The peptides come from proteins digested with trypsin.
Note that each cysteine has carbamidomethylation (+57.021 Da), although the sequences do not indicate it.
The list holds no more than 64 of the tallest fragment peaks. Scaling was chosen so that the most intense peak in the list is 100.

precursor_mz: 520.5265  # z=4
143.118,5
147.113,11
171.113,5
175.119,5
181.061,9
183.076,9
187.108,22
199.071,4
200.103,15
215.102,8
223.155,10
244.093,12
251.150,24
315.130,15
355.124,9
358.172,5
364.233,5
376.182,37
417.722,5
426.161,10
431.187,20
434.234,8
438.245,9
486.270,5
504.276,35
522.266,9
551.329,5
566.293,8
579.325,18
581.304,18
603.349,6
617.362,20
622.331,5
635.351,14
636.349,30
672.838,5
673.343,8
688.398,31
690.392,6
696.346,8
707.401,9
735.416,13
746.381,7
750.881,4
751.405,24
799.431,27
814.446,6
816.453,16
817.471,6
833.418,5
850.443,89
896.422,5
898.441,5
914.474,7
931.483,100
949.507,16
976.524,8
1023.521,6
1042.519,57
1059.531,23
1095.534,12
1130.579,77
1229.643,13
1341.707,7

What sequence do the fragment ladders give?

The 4+ precursor at m/z 520.5265 corresponds to a neutral mass of 2078.077 Da.

The y ions, taken from the C-terminus, build up from water plus a proton (19.018):
y1 147.113: +128.095 = K
y ion 376.182: +229.069 = possibly D + N
y ion 504.276: +128.094 = K
y ion 617.362: +113.086 = L/I
y ion 688.398: +71.036 = A
y ion 816.453: +128.055 = Q
y ion 931.483: +115.030 = D
y ion 1059.531: +128.048 = Q
y ion 1130.579: +71.048 = A
y ion 1229.643: +99.064 = V
The last y ion falls 849.44 short of MH+, which corresponds to a gap of unknown composition

The b series is read from the N-terminus and starts from a proton (1.007):
b ion 579.325: +578.318 = a gap of unknown composition
b ion 636.349: +57.024 = G
b ion 735.416: +99.067 = V
b ion 850.443: +115.027 = D
b ion 949.507: +99.064 = V

These steps get as far as [578.318]GVDVAQDQALK[229.069]K, leaving the gaps open. L = Leu or Ile.

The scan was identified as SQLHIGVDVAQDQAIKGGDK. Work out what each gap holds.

578.318: SQLHI, 578.318 by calculation
229.069: GGD, 229.070 by calculation
Its calculated mass is 2078.076 Da, and the precursor gives 2078.077.

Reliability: near certain, 99%
Labelled peaks:
y1 147.113
y4 376.182
y5 504.276
y6 617.362
y7 688.398
y8 816.453
y9 931.483
y10 1059.531
y11 1130.579
y12 1229.643
y13++ 672.838
y15++ 750.881
b5 579.325
b6 636.349
b7 735.416
b8 850.443
b9 949.507
b13++ 696.346
y4-H2O 358.172
y5-H2O 486.270
y8-NH3 799.431
y10-NH3 1042.519
b2-NH3 199.071
b8-NH3 833.418
b11-NH3++ 566.293
a5 551.329
int(IG-CO) 143.118
int(IG) 171.113
int(VD-CO) 187.108
int(AQ) 200.103
int(VD) 215.102
int(LH-CO) 223.155
int(QD) 244.093
int(LH) 251.150
int(AQD) 315.130
int(LHI) 364.233
y13++ iso1 673.343